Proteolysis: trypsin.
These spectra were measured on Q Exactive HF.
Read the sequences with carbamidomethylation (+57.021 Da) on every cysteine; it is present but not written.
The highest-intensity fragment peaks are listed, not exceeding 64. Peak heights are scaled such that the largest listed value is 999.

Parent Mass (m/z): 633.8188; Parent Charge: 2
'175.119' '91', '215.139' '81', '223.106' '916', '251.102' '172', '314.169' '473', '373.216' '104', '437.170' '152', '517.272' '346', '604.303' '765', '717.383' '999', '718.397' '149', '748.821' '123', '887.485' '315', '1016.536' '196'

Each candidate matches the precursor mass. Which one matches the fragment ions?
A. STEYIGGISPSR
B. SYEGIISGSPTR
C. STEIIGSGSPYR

B, sequence SYEGIISGSPTR.

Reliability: 99%
Peak assignments: 717.383 = y7 | 223.106 = a2 | 604.303 = y6 | 517.272 = y5 | 887.485 = y9 | 1016.536 = y10 | 251.102 = b2 | 437.170 = b4 | 373.216 = y3 | 175.119 = y1